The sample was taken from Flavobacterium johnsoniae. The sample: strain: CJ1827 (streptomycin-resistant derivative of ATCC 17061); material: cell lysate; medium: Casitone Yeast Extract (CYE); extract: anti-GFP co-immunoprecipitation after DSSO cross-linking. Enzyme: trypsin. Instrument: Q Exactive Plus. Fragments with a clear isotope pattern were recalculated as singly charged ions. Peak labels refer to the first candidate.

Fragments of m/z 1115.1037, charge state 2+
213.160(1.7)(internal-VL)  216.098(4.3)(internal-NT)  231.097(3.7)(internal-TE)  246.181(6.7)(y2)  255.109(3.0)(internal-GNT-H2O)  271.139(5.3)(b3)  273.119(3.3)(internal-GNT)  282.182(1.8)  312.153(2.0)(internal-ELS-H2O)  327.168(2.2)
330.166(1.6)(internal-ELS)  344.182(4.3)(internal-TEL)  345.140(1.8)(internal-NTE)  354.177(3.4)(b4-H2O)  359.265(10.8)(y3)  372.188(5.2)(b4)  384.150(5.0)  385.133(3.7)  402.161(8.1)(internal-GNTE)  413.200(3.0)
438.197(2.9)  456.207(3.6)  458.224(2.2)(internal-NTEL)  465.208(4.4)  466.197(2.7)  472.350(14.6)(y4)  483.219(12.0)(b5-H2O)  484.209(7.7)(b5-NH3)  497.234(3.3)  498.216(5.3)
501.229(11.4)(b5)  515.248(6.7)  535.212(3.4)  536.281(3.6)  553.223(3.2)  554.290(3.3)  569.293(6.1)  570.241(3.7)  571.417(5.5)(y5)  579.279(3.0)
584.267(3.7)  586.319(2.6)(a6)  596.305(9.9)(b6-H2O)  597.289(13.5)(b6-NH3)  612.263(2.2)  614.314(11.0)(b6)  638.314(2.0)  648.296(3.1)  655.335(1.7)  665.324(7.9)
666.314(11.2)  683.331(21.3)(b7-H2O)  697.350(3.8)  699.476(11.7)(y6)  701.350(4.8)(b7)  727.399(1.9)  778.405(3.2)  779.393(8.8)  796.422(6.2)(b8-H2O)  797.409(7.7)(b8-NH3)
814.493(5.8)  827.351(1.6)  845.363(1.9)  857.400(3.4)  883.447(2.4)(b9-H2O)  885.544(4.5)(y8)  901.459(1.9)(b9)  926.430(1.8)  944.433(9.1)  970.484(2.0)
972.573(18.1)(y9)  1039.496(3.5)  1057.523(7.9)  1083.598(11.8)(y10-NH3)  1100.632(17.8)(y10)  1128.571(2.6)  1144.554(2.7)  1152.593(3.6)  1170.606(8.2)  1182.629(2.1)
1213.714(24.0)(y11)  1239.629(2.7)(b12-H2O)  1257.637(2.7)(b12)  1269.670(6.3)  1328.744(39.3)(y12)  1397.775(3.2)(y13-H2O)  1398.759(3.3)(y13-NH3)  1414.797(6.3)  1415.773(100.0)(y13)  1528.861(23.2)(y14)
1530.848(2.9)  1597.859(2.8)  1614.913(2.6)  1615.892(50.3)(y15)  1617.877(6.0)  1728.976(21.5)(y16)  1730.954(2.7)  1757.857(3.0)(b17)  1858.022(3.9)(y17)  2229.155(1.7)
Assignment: VGNTELSISN[+0.9840]LQSADQVLLVK
Estimated probability: 99%
PTMs: deamidation on N10 | Calculated mass: 2228.1900 Da | Precursor error: +1.3 ppm | Bond coverage: 16 of 20 | Source protein: T9SS sorting signal type C domain-containing protein (SAMN05444388_1341, A0A1M5WDX0) | Species: Flavobacterium johnsoniae | Residues whose order the peaks leave open: V1-N3, A14-D15, V20-K21